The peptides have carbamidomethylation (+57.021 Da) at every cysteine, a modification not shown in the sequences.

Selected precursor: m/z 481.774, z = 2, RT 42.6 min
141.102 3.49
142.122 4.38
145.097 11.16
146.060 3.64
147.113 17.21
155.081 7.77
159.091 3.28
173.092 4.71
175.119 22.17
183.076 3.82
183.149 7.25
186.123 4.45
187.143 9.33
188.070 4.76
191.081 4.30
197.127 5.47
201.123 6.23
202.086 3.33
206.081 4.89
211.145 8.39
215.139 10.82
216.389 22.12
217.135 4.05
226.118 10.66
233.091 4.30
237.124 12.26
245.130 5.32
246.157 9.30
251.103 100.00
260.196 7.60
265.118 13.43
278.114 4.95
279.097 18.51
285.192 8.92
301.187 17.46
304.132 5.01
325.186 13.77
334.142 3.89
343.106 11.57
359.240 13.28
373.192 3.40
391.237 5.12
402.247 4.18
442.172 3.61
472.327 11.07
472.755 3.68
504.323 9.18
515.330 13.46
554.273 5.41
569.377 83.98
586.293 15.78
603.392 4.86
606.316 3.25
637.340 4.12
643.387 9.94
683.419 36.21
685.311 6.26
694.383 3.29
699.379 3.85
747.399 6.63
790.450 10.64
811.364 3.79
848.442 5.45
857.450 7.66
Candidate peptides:
- TAFQLQVR 90%
Formula: C43H71N13O12 | Matched intensity: 12% | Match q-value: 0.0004 | Measured neutral mass: 961.533 Da | Order not shown by the fragments: T1-A2, Q6-V7
What each peak is: 175.119 y1, 402.247 y3, 515.330 y4, 643.387 y5, 790.450 y6, 173.092 b2, 155.081 b2-H2O, 145.097 a2
Probably co-isolated: DYNPLLAR, charge 2, m/z 481.26; its peaks: 246.157 y2, 279.097 b2, 359.240 y3, 472.327 y4, 569.377 y5, 683.419 y6

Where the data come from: Material from Bos taurus was analysed. Cleaved with trypsin. Instrument and fragmentation method: Q Exactive HF, HCD.